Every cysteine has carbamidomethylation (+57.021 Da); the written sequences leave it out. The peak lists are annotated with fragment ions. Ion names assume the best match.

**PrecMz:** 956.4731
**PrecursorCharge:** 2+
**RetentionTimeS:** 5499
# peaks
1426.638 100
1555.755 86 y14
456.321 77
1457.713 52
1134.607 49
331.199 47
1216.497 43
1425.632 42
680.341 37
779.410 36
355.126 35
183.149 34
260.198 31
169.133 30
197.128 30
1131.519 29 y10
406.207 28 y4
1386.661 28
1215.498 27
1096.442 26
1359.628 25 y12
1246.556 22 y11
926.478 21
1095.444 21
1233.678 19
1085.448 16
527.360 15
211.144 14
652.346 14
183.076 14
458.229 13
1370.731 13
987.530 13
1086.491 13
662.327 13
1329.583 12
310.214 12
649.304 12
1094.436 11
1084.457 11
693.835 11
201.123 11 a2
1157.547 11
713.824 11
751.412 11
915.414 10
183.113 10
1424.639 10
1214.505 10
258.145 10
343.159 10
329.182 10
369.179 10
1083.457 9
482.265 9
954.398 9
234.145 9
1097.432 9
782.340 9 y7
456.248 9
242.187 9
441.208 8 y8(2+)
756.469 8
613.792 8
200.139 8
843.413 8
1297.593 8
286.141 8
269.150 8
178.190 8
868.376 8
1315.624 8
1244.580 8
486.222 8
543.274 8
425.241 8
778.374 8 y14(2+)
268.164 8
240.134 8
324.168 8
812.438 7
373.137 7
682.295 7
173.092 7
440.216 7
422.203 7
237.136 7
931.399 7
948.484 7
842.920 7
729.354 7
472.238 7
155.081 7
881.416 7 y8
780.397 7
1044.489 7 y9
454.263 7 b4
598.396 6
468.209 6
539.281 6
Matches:
#1 DLKPVLDSYVFNDGSSR (90%)
Mods: none
Molecular formula: C84H130N22O29
Theoretical neutral mass: 1910.9374 Da
Mass error: -3.0 ppm
Matched intensity: 15%
Bonds covered: 9 of 16
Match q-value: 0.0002
From protein: Tumor susceptibility gene 101 protein (TSG101, Q99816)
Position in protein: 34-50
Further peaks fit a co-eluting peptide: VGADLSHVFCASAAAPVIK, 2+, precursor 957.00. Ions: y2 260.198, b5 456.248, y4 456.321, y5 527.360, y6 598.396, b7 680.341, y8 756.469, b8 779.410, b9 926.478, y10 987.530, y11 1134.607, b11 1157.547, y12 1233.678, b12 1244.580, b13 1315.624, y13 1370.731, b14 1386.661

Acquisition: Sample source (organism): Homo sapiens. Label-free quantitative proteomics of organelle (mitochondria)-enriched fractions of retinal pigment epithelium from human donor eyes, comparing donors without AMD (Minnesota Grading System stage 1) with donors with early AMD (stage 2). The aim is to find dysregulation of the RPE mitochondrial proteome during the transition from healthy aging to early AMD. Experimental condition: material: retinal pigment epithelium, organelle-enriched fraction; clinical group: early AMD (Minnesota Grading System stage 2). Protein digestion was performed with trypsin. Recorded on Orbitrap Fusion Lumos.